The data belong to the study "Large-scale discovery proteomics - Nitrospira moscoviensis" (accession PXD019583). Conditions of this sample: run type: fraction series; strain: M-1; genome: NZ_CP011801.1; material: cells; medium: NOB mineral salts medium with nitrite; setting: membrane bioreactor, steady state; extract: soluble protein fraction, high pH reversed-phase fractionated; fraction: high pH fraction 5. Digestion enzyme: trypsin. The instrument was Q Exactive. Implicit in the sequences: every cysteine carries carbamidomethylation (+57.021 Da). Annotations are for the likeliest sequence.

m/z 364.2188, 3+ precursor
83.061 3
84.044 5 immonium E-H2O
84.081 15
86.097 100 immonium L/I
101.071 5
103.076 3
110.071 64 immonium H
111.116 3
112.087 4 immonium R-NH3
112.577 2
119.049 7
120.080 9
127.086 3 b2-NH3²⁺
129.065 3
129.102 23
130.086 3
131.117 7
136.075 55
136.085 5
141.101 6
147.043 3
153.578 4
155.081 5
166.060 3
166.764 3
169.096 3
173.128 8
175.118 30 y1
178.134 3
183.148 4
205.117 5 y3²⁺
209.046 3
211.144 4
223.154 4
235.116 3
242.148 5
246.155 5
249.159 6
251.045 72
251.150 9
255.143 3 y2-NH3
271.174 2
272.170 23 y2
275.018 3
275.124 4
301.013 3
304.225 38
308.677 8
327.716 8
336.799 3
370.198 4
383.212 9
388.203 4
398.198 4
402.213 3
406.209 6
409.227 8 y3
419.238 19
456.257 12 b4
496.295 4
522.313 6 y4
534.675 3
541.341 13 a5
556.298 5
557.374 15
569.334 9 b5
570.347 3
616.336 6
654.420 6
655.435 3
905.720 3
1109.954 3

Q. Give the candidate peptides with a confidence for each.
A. RLEGIIHPR
How sure: 99%

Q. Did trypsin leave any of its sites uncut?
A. The missed-cleavage count is 1, with no cut after R1.

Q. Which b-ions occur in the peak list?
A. b4 and b5.

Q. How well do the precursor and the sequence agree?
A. Computed m/z 364.2208, giving -5.6 ppm error.